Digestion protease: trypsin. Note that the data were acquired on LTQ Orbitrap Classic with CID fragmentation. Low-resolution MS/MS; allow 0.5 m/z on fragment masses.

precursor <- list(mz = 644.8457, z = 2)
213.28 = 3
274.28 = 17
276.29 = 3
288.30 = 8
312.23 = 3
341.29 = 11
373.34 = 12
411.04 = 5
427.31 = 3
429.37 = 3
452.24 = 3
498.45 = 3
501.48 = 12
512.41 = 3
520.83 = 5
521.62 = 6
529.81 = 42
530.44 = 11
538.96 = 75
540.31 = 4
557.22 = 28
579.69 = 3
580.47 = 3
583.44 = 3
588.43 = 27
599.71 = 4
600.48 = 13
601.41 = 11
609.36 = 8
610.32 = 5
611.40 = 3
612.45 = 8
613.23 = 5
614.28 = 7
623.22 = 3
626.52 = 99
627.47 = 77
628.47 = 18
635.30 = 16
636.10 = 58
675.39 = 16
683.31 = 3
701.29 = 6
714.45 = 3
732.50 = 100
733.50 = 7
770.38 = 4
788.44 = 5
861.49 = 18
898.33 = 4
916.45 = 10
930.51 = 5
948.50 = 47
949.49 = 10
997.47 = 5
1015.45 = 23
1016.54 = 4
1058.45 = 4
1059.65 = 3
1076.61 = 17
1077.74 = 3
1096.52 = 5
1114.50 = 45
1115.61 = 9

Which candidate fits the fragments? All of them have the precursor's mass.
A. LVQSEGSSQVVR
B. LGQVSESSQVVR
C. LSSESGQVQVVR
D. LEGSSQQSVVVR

Candidate A. b and y ions that find a matching peak: 19 for A, 11 for B, 10 for C and 7 for D.

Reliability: 0.99
Fragment assignments:
* 213.28 = b2
* 274.28 = y2
* 341.29 = b3
* 373.34 = y3
* 501.48 = y4
* 529.81 = y10-H2O²⁺
* 538.96 = y10²⁺
* 540.31 = b5-NH3
* 557.22 = b5
* 588.43 = y5
* 614.28 = b6
* 636.10 = prec-H2O²⁺
* 675.39 = y6
* 683.31 = b7-H2O
* 701.29 = b7
* 714.45 = y7-H2O
* 732.50 = y7
* 733.50 = y7 M+1
* 770.38 = b8-H2O
* 788.44 = b8
* 861.49 = y8
* 916.45 = b9
* 930.51 = y9-H2O
* 948.50 = y9
* 949.49 = y9 M+1
* 997.47 = b10-H2O
* 1015.45 = b10
* 1016.54 = b10 M+1
* 1076.61 = y10
* 1077.74 = y10 M+1
* 1114.50 = b11
* 1115.61 = b11 M+1